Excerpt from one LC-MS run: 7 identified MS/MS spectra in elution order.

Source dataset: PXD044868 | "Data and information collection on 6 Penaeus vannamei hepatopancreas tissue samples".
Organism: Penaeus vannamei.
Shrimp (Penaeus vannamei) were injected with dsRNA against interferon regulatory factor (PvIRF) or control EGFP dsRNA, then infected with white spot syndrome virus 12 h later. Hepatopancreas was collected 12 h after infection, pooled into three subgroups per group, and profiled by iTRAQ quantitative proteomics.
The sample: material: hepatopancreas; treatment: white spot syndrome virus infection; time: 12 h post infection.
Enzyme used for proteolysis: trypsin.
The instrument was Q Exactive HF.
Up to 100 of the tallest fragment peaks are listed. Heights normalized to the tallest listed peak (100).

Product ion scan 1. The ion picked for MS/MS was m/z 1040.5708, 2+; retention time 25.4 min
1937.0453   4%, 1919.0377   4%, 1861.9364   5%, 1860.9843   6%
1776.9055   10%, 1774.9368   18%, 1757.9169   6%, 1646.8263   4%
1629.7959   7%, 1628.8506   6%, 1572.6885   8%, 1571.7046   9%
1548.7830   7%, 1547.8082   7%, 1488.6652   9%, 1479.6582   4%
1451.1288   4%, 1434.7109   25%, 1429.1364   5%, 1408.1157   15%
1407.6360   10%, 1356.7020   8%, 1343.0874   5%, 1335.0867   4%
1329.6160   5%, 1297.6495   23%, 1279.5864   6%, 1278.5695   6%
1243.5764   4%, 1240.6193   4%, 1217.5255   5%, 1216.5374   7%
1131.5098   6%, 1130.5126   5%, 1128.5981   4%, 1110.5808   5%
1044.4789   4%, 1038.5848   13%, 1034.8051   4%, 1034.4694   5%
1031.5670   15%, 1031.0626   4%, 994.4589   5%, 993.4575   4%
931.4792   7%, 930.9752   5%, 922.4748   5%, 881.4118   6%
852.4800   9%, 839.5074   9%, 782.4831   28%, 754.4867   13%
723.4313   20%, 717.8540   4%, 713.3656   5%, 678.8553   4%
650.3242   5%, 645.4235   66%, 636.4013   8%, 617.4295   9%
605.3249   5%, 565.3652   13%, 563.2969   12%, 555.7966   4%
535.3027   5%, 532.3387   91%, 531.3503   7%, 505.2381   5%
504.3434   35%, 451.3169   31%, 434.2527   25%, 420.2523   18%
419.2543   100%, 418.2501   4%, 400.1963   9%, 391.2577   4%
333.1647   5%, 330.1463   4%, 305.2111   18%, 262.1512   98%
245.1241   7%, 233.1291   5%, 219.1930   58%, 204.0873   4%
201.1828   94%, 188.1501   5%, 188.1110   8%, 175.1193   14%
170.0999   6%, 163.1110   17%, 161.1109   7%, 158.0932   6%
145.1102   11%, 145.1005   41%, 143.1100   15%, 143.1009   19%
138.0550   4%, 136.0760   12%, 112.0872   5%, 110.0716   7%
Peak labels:
* 110.0716 = imm H
* 305.2111 = tag ion
* 391.2577 = a1
* 419.2543 = b1
* 451.3169 = y1
* 504.3434 = a2
* 532.3387 = b2
* 555.7966 = b8-H2O++
* 565.3652 = y2
* 605.3249 = b9-H2O++
* 617.4295 = a3
* 636.4013 = y3
* 645.4235 = b3
* 678.8553 = b10++
* 713.3656 = b11-H2O++
* 717.8540 = y11++
* 723.4313 = y4
* 754.4867 = a4
* 782.4831 = b4
* 839.5074 = b5
* 852.4800 = y5
* 1031.0626 = p-H2O++
* 1031.5670 = p-NH3++
* 1038.5848 = y7
* 1110.5808 = b8-H2O
* 1128.5981 = b8
* 1240.6193 = y9
* 1297.6495 = y10
* 1356.7020 = b10
* 1434.7109 = y11
* 1547.8082 = y12
* 1628.8506 = b13
Assignment: (+304.21)-NIIHGSDSVESANK(+304.21) isolated at M+1
How sure: firm
Mods: an iTRAQ 8-plex tag on the N-terminus and an iTRAQ 8-plex tag on K14; Calculated mass: 2078.1218 Da; Precursor neutral mass: 2079.127 Da (M+1 peak)

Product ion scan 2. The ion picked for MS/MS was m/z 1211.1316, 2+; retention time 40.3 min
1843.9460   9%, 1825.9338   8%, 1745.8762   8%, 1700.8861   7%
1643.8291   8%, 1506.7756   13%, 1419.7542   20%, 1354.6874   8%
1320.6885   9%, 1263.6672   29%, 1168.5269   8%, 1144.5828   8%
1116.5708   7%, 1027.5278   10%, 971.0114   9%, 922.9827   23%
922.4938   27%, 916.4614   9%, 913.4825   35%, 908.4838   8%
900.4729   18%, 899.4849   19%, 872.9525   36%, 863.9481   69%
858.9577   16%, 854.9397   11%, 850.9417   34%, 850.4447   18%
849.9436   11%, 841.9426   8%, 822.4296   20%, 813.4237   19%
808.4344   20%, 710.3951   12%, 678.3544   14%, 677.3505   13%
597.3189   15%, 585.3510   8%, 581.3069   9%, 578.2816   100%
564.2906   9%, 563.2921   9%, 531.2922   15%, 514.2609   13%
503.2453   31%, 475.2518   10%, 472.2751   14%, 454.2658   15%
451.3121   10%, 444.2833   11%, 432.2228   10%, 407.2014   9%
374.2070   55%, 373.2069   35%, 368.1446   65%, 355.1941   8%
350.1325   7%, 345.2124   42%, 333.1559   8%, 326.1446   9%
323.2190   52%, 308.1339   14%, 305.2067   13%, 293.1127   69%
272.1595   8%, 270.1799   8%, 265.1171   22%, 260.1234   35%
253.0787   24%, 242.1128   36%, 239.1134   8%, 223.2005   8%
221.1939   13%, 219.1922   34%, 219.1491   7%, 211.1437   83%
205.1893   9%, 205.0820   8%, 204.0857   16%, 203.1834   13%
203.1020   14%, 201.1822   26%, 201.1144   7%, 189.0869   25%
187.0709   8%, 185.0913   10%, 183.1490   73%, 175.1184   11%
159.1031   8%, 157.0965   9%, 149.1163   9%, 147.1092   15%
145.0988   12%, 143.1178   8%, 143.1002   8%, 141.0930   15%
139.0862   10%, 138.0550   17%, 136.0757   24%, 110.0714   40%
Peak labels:
* 110.0714 = imm H
* 136.0757 = imm Y
* 187.0709 = y2-H2O
* 205.0820 = y2
* 270.1799 = int. GIV
* 272.1595 = int. TGI
* 308.1339 = int. SHT-H2O
* 326.1446 = int. SHT
* 350.1325 = y3-H2O
* 368.1446 = y3
* 374.2070 = int. PIY
* 503.2453 = int. PIYE
* 578.2816 = y5
* 677.3505 = y6
* 813.4237 = b14-H2O++
* 822.4296 = b14++
* 863.9481 = b15-H2O++
* 872.9525 = b15++
* 913.4825 = b16-H2O++
* 922.4938 = b16++
* 971.0114 = b17++
* 1263.6672 = b10
* 1320.6885 = b11
* 1419.7542 = b12
* 1506.7756 = b13
* 1643.8291 = b14
* 1825.9338 = b16-H2O
* 1843.9460 = b16
Assignment: (+304.21)-TTGIVLDSGDGVSHTVPIYEG
How sure: firm
Mods: an iTRAQ 8-plex tag on the N-terminus; Calculated mass: 2420.2378 Da; Precursor neutral mass: 2420.249 Da

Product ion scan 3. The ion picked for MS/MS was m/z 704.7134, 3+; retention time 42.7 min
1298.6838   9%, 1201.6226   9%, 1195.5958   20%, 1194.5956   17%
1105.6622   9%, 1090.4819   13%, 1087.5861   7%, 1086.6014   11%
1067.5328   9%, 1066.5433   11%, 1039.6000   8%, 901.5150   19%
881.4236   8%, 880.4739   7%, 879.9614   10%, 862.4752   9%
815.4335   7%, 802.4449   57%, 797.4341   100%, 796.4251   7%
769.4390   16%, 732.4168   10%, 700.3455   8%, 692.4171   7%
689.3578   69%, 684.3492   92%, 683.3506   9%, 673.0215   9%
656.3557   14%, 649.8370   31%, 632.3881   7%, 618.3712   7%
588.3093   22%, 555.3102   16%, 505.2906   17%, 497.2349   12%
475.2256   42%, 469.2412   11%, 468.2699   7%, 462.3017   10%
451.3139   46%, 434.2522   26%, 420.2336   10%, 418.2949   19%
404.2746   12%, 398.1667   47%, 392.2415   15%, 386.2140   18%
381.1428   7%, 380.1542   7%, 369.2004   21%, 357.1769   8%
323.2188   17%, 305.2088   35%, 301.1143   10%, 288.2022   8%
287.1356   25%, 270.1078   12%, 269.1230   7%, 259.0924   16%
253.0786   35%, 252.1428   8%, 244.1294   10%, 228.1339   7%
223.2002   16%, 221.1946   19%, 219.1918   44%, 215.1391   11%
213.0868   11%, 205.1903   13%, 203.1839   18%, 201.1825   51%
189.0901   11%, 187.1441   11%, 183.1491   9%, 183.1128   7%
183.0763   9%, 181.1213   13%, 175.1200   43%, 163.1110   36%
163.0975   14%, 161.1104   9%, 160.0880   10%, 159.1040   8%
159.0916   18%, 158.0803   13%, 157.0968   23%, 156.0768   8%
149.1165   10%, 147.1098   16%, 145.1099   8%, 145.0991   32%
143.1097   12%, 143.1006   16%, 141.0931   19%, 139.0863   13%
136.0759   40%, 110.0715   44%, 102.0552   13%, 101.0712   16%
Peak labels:
* 101.0712 = imm Q
* 102.0552 = imm E
* 136.0759 = imm Y
* 175.1200 = y1
* 270.1078 = int. PDG
* 287.1356 = y2-NH3
* 301.1143 = int. DGQ
* 392.2415 = b1
* 398.1667 = int. PDGQ
* 475.2256 = y4
* 555.3102 = b2
* 588.3093 = y5
* 656.3557 = a3
* 684.3492 = b3
* 689.3578 = y6
* 769.4390 = a4
* 797.4341 = b4
* 802.4449 = y7
* 1066.5433 = b7
* 1194.5956 = b8
* 1195.5958 = b8 13C
Assignment: (+304.21)-SYELPDGQIITIGNER isolated at M+3
How sure: firm
Mods: an iTRAQ 8-plex tag on the N-terminus; Calculated mass: 2108.1057 Da; Precursor neutral mass: 2111.118 Da (M+3 peak)

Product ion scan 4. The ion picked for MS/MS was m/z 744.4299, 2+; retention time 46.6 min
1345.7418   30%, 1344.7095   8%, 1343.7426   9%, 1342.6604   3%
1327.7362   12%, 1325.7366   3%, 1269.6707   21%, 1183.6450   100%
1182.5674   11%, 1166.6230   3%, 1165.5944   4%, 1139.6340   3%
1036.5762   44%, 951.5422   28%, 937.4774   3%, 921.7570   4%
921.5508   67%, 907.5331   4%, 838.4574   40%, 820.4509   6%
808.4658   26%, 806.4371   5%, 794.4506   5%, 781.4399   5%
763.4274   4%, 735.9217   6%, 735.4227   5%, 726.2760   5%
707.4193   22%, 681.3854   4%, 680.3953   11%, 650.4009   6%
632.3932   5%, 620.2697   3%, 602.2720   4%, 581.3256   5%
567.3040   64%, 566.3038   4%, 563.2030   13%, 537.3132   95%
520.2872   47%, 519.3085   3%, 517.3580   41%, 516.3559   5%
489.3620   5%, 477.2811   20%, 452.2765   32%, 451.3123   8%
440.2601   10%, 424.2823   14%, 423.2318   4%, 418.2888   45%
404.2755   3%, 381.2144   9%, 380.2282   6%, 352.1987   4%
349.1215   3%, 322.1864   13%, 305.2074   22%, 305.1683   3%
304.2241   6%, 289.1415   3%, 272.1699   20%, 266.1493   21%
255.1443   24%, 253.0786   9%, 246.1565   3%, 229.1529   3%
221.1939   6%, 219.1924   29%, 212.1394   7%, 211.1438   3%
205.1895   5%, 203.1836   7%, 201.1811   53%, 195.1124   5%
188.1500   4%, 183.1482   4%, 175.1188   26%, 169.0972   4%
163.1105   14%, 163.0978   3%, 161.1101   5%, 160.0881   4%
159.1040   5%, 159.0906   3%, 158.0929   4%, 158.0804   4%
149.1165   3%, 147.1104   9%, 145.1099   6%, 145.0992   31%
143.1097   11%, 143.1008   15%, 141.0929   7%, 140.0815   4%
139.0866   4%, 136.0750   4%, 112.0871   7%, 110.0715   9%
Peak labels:
* 112.0871 = imm R-NH3
* 158.0929 = y1-NH3
* 169.0972 = int. PA
* 175.1188 = y1
* 183.1482 = int. IP-CO
* 195.1124 = int. PP
* 211.1438 = int. IP
* 255.1443 = y2-NH3
* 266.1493 = int. PPA
* 272.1699 = y2
* 423.2318 = y4-NH3
* 424.2823 = a1
* 440.2601 = y4
* 452.2765 = b1
* 520.2872 = y5-NH3
* 537.3132 = y5
* 567.3040 = b2
* 650.4009 = y6
* 680.3953 = b3
* 707.4193 = y7
* 735.4227 = p-H2O++
* 735.9217 = p-NH3++
* 763.4274 = b4-H2O
* 781.4399 = b4
* 808.4658 = y8
* 820.4509 = b5-H2O
* 838.4574 = b5
* 921.5508 = y9
* 951.5422 = b6
* 1036.5762 = y10
Assignment: (+304.21)-FDLTGIPPAPR
How sure: good
Mods: an iTRAQ 8-plex tag on the N-terminus; Calculated mass: 1486.8451 Da; Precursor neutral mass: 1486.845 Da

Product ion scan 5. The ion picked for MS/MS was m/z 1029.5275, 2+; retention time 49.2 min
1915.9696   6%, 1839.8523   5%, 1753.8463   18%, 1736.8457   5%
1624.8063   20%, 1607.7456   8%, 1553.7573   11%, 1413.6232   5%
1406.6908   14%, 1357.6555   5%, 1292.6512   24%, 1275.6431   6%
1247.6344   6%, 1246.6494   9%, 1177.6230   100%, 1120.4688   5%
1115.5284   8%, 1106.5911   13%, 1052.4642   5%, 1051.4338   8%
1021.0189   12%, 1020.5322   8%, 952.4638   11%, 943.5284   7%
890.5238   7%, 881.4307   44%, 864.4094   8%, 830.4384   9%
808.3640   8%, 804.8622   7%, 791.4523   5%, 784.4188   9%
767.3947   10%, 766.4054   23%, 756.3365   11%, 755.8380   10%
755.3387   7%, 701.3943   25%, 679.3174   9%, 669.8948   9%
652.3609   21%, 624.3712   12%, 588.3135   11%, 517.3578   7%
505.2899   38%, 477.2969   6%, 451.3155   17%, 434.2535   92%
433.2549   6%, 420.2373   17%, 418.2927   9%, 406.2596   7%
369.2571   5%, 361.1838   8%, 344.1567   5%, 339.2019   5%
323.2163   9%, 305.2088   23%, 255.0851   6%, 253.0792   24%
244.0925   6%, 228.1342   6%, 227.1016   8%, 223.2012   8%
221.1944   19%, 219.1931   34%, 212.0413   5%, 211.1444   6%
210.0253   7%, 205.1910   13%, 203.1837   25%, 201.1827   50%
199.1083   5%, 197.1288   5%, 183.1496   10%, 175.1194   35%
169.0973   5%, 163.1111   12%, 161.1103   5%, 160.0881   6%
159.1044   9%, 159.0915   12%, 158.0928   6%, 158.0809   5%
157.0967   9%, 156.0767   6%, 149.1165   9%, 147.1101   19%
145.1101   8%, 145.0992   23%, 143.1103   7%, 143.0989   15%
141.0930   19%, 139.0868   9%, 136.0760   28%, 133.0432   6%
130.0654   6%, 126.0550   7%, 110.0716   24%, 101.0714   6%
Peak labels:
* 136.0760 = imm Y
* 158.0928 = y1-NH3
* 175.1194 = y1
* 228.1342 = int. LGG
* 344.1567 = y3-NH3
* 361.1838 = y3
* 406.2596 = a1
* 434.2535 = b1
* 477.2969 = a2
* 505.2899 = b2
* 588.3135 = y6
* 624.3712 = a3
* 652.3609 = b3
* 701.3943 = y7
* 766.4054 = b4
* 830.4384 = y8
* 864.4094 = b5-NH3
* 881.4307 = b5
* 943.5284 = y9
* 952.4638 = b6
* 1020.5322 = p-H2O++
* 1021.0189 = p-NH3++
* 1106.5911 = y10
* 1115.5284 = b7
* 1177.6230 = y11
* 1292.6512 = y12
* 1357.6555 = b9
* 1406.6908 = y13
* 1553.7573 = y14
* 1624.8063 = y15
Assignment: (+304.21)-EAFNN(+0.98)AYLELGGLGER
How sure: firm
Mods: an iTRAQ 8-plex tag on the N-terminus and deamidation on N5; Calculated mass: 2057.0372 Da; Precursor neutral mass: 2057.040 Da

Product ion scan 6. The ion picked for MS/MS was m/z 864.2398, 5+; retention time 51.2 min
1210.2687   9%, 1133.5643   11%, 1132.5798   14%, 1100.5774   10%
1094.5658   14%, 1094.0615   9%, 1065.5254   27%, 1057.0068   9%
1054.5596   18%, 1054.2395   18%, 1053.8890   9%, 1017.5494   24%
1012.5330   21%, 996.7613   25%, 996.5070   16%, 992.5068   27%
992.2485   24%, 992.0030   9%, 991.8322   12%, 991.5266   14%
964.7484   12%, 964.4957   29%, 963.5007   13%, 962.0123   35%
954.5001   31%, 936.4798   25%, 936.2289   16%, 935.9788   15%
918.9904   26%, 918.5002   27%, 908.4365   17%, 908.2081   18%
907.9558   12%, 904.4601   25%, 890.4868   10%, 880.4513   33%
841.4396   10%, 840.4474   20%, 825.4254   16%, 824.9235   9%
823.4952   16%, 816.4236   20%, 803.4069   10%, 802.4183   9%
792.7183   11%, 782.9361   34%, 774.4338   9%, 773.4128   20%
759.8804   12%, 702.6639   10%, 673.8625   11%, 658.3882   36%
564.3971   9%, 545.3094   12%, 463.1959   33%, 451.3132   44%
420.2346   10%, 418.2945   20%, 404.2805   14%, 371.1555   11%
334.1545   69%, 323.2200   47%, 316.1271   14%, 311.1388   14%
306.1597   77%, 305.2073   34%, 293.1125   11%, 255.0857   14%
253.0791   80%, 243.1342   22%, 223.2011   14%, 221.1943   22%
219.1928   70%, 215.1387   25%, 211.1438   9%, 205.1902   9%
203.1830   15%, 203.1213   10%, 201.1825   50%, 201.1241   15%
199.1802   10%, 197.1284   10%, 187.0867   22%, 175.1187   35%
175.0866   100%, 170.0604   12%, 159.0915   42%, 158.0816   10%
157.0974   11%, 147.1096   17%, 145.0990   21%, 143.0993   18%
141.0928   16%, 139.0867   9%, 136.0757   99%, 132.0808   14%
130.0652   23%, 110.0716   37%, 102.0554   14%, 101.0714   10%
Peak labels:
* 101.0714 = imm Q
* 102.0554 = imm E
* 110.0716 = imm H
* 136.0757 = imm Y
* 159.0915 = imm W
* 175.1187 = y1
* 371.1555 = int. PSGE
* 545.3094 = y4
* 658.3882 = y5
* 759.8804 = b10++
* 773.4128 = y6
* 774.4338 = y10-NH3++
* 782.9361 = y10++
* 816.4236 = b11++
* 840.4474 = y11++
* 880.4513 = b12++
* 904.4601 = y7
* 918.5002 = y13++
* 962.0123 = y14++
* 963.5007 = b14-H2O++
* 992.0030 = b15-H2O++
* 992.5068 = b15-H2O++ 13C
* 1012.5330 = y15++
* 1017.5494 = y8
* 1057.0068 = b16-NH3++
* 1065.5254 = b16++
* 1094.0615 = y16++
* 1094.5658 = y16++ 13C
* 1132.5798 = y9
Assignment: (+304.21)-FWEIISDEHGIQPSGEYTSGVDK(+304.21)DLMDLQLER isolated at M+1
How sure: firm
Mods: an iTRAQ 8-plex tag on the N-terminus and an iTRAQ 8-plex tag on K23; Calculated mass: 4315.1568 Da; Precursor neutral mass: 4316.163 Da (M+1 peak)

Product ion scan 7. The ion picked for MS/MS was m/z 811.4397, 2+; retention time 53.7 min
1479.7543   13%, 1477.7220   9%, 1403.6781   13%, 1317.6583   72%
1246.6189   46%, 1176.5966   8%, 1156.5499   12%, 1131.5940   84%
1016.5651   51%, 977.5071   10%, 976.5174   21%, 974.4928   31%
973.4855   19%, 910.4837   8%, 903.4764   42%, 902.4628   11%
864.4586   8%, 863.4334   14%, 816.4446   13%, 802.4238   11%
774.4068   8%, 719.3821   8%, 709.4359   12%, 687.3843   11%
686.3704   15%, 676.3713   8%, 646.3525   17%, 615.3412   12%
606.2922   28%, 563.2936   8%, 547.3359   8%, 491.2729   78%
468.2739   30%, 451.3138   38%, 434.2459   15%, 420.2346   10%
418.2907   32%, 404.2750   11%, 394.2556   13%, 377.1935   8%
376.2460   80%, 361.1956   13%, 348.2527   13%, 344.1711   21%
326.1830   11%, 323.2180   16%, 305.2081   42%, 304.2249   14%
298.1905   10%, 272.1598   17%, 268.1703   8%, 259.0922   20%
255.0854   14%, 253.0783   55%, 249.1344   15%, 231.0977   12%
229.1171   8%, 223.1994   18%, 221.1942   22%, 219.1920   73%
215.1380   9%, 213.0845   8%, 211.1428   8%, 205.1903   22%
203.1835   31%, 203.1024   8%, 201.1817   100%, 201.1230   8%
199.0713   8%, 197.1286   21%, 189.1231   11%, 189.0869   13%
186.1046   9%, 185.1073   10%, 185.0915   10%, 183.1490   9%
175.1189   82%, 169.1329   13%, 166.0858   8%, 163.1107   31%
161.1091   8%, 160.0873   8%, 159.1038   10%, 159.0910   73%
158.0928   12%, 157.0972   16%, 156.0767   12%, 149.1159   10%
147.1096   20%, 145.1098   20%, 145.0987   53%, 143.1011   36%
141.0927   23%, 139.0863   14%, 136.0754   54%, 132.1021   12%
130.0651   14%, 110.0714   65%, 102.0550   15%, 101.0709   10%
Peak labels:
* 158.0928 = y1-NH3
* 159.0910 = imm W
* 175.1189 = y1
* 305.2081 = tag ion
* 344.1711 = y2-NH3
* 348.2527 = a1
* 361.1956 = y2
* 376.2460 = b1
* 491.2729 = b2
* 606.2922 = b3
* 719.3821 = b4
* 802.4238 = p-H2O++
* 816.4446 = y6
* 863.4334 = b6
* 903.4764 = y7
* 976.5174 = b7
* 1016.5651 = y8
* 1131.5940 = y9
* 1246.6189 = y10
Assignment: (+304.21)-AN(+0.98)N(+0.98)ISGIWVWR
How sure: firm
Mods: an iTRAQ 8-plex tag on the N-terminus, deamidation on N2 and deamidation on N3; Calculated mass: 1620.8567 Da; Precursor neutral mass: 1620.865 Da